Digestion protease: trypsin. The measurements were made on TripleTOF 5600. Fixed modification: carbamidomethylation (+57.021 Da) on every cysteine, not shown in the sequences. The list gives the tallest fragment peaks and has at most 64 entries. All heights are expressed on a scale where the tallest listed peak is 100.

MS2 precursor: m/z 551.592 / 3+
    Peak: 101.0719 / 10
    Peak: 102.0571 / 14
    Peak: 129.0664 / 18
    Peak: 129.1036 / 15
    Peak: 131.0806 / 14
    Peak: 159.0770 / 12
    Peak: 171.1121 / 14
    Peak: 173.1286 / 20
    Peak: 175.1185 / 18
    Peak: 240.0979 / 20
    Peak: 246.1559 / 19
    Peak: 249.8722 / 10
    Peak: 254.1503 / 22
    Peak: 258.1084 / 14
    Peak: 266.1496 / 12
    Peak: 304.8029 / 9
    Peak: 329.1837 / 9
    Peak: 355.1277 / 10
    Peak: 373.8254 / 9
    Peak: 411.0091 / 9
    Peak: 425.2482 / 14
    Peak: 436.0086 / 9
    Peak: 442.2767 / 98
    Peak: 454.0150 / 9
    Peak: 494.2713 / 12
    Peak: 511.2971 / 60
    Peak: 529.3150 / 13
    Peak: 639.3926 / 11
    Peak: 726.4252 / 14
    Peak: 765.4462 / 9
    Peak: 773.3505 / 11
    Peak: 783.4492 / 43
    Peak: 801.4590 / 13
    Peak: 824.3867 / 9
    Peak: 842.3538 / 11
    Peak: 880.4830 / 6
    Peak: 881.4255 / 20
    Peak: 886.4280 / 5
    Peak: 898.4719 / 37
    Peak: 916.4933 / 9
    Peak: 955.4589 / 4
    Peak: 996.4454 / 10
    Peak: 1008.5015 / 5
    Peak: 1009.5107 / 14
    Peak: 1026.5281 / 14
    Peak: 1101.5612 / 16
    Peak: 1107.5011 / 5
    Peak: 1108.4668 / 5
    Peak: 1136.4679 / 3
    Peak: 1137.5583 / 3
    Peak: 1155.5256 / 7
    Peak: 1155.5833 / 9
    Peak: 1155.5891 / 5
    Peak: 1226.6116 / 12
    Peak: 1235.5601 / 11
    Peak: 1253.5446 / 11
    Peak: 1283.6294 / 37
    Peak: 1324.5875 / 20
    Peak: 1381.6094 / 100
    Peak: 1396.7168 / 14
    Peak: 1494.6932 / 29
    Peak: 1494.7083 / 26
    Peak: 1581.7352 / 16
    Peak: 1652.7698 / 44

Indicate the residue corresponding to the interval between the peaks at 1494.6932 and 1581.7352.
With a residue mass of 87.0320, serine (S) matches the gap of 87.0420.

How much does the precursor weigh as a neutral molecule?
Subtract 1.00728 from the m/z and multiply the result by 3: 1651.754 Da.

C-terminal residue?
Arginine (R).

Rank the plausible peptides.
ASLGAEQDGSKS(ph)PVAR (prob. 95%); ASLGAEQDGS(ph)KSPVAR (prob. 5%)

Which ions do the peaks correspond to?
y13	1381.6094
y4	442.2767
y5-H3PO4	511.2971
p	1652.7698
y8-H3PO4	783.4492
y13-H3PO4	1283.6294
y9-H3PO4	898.4719
y14	1494.6932
b3-H2O	254.1503
y8	881.4255
y12	1324.5875
int EQ-H2O	240.0979
y2	246.1559
int GA	129.0664
y1	175.1185
y15	1581.7352
y10-H3PO4	1026.5281
y7-H3PO4	726.4252
y14-H3PO4	1396.7168
a2	131.0806
int LG	171.1121
int EQ	258.1084
y4-NH3	425.2482
y12-H3PO4	1226.6116
b2	159.0770
y6-H3PO4	639.3926
y11	1253.5446
y11-H2O	1235.5601
imm. Q	101.0719
y9	996.4454
b4	329.1837
y11-H3PO4	1155.5833

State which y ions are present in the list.
y1, y2, y4, y8, y9, y11, y12, y13, y14 and y15.

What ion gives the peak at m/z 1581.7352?
m/z 1581.7352 represents y15, namely the last 15 residues (SLGAEQDGSKSPVAR), charge 1+.